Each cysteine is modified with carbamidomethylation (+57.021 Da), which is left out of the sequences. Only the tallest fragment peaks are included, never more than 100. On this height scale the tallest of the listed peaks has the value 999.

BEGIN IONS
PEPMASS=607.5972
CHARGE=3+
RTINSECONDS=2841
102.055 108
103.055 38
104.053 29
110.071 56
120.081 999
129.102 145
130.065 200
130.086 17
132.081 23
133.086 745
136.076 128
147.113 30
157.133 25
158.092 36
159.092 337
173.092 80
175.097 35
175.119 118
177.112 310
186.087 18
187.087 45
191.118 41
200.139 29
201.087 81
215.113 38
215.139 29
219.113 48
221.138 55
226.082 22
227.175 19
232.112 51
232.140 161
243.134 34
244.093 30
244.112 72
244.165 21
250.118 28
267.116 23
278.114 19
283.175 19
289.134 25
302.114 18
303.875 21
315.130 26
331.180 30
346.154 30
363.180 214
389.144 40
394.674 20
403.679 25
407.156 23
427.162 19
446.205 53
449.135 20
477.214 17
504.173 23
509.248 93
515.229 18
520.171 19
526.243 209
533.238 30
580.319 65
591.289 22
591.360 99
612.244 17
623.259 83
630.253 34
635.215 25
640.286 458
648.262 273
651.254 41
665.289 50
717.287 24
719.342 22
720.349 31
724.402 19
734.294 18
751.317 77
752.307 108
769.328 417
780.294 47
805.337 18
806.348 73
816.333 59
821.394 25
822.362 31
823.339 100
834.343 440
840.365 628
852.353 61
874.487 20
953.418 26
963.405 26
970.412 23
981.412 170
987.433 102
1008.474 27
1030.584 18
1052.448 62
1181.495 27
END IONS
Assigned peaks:
m/z 102.055: imm E
m/z 104.053: imm M
m/z 120.081: imm F
m/z 136.076: imm Y
m/z 158.092: y1-NH3+
m/z 159.092: imm W
m/z 173.092: AE-CO internal
m/z 175.119: y1+
m/z 191.118: FA-CO internal
m/z 200.139: b2+
m/z 201.087: AE internal
m/z 215.113: y2-NH3+
m/z 219.113: FA internal
m/z 226.082: EN-H2O internal
m/z 232.140: y2+
m/z 244.093: EN internal
m/z 250.118: NY-CO internal
m/z 278.114: NY internal
m/z 302.114: DW internal
m/z 315.130: AEN internal
m/z 331.180: b3+
m/z 346.154: y3-NH3+
m/z 363.180: y3+
m/z 389.144: SDW internal
m/z 407.156: ENY internal
m/z 446.205: b4+
m/z 449.135: MDSD internal
m/z 504.173: DSDW internal
m/z 515.229: b5-H2O+
m/z 526.243: y4+
m/z 533.238: b5+
m/z 623.259: y5-NH3+
m/z 630.253: b6-H2O+
m/z 640.286: y5+
m/z 648.262: b6+
m/z 751.317: y6-H2O+
m/z 752.307: y6-NH3+
m/z 769.328: y6+
m/z 806.348: a7+
m/z 816.333: b7-H2O+
m/z 822.362: y7-H2O+
m/z 823.339: y7-NH3+
m/z 834.343: b7+
m/z 840.365: y7+
m/z 953.418: a8+
m/z 963.405: b8-H2O+
m/z 970.412: y8-NH3+
m/z 981.412: b8+
m/z 987.433: y8+
m/z 1052.448: b9+
m/z 1181.495: b10+
Candidate: KAMDSDWFAENYMGR
Certainty: very high, 99%
Mods: none
Calculated monoisotopic mass: 1819.7658 Da
Precursor error: +2.2 ppm
Backbone bonds with an ion: 13 of 14
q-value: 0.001
From protein: Trifunctional enzyme subunit beta, mitochondrial (HADHB, P55084)
Position in protein: 391-405
Observed mass: 1819.770 Da

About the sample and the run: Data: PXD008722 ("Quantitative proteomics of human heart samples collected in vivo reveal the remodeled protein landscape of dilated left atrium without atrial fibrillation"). organism=Homo sapiens. Tissue homogenized, TCA precipitated, reduced/alkylated, Lys-C/trypsin in-solution digest, C18 SepPak desalting, high-pH reversed-phase prefractionation into 12 fractions; nano-LC C18 1 h gradient, Q Exactive HF, positive ESI, data-dependent Top12 HCD. Experimental condition: material: right atrium biopsy; clinical group: mitral valve regurgitation; fraction: 4. Protease: trypsin. Fragmentation method: HCD.